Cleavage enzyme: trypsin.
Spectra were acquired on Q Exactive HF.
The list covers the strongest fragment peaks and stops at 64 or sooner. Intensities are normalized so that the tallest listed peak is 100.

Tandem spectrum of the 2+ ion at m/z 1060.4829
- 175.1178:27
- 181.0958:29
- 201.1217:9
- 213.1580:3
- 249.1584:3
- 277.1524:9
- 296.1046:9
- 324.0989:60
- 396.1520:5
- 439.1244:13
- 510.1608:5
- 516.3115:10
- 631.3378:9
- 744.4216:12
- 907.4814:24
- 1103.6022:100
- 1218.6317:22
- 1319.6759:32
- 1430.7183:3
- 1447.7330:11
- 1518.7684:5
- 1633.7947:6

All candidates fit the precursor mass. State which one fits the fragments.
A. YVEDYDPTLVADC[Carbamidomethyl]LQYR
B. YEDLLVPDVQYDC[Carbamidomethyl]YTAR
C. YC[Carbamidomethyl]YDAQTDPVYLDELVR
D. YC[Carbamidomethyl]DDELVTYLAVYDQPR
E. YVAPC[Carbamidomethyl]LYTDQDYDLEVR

YC[Carbamidomethyl]YDAQTDPVYLDELVR, listed as C.

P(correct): 99%
Fragment ions: 175.1178 = y1, 516.3115 = y4, 631.3378 = y5, 744.4216 = y6, 907.4814 = y7, 1103.6022 = y9, 1218.6317 = y10, 1319.6759 = y11, 1447.7330 = y12, 1518.7684 = y13, 1633.7947 = y14, 324.0989 = b2, 1430.7183 = y12-NH3, 296.1046 = a2, 213.1580 = LV internal, 249.1584 = YL-CO internal, 277.1524 = YL internal, 439.1244 = C[Carbamidomethyl]YD internal, 510.1608 = C[Carbamidomethyl]YDA internal